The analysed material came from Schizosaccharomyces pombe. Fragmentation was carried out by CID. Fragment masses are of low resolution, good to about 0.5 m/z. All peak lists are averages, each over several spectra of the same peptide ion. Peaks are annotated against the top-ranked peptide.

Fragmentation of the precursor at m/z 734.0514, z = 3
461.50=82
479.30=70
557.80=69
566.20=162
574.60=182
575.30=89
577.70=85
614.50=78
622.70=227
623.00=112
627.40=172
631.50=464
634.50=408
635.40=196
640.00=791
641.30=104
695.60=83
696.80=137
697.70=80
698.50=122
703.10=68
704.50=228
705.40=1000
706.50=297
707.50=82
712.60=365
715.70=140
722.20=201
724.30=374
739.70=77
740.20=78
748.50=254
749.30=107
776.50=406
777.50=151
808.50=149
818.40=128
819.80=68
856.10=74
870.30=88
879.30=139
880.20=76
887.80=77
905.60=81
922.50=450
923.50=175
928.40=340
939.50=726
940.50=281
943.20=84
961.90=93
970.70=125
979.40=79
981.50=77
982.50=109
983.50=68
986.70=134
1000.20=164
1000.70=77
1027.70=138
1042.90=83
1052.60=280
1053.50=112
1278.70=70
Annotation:
705.40 y6
776.50 y7
939.50 y8
1052.60 y9
1278.70 y11
640.00 y11^2
696.80 y12^2
879.30 y16^2
943.20 y17^2
1000.20 y18^2
808.50 b8
922.50 b9
631.50 b12^2
712.60 b13^2
748.50 b14^2
970.70 b18^2
1027.70 b19^2
706.50 y6 iso1
777.50 y7 iso1
923.50 b9 iso1
940.50 y8 iso1
1053.50 y9 iso1
Rank 1: NSNKPPGLNPEIYAPFTVNK 99%
Modifications: none | Theoretical neutral mass: 2199.1324 Da | Cleavages seen: 11 of 19 | From protein: Uncharacterized FAD-binding protein C17H9.12c (SPAC17H9.12c, O13809) | Protein positions: 30-49 | Stretches of unproven order: N1-S2, P5-L8, P10-E11, P15-V18